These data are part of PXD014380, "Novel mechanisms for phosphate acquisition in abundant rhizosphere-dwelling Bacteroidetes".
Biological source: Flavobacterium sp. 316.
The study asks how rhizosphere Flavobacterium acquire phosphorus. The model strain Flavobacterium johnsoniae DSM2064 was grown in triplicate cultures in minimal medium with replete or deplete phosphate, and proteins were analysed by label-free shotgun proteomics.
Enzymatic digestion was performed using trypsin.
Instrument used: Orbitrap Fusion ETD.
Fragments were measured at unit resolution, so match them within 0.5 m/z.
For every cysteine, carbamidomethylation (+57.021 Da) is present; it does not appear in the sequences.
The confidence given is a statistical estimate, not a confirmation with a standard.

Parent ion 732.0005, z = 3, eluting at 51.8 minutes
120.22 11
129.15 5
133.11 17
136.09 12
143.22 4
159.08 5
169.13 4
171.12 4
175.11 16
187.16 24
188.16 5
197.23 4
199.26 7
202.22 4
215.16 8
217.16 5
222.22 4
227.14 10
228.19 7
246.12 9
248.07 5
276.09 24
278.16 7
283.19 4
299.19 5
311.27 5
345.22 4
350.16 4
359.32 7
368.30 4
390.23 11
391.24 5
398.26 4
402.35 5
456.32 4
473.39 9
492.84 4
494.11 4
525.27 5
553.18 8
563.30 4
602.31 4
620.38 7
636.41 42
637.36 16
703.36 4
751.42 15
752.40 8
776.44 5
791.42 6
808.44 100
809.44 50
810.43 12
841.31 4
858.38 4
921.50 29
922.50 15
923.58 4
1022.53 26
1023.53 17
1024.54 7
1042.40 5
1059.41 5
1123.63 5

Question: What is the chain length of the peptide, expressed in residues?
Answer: Residue count: 20.

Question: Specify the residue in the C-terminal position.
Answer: It is arginine (R).

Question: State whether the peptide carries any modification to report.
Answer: No.

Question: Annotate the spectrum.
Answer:
120.22: immonium F
136.09: immonium Y
175.11: y1+
246.12: y2+
248.07: a2+
276.09: b2+
359.32: y3+
390.23: b3+
456.32: y4-NH3+
473.39: y4+
553.18: b4+
636.41: y5+
751.42: y6+
752.40: y6+ M+1
791.42: y7-NH3+
808.44: y7+
809.44: y7+ M+1
841.31: b7-NH3+
858.38: b7+
921.50: y8+
922.50: y8+ M+1
1022.53: y9+
1023.53: y9+ M+1
1042.40: b10-NH3+
1059.41: b10+

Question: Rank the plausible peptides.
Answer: {"DCNYTGFSGGLTIGDYNLAR": "99%"}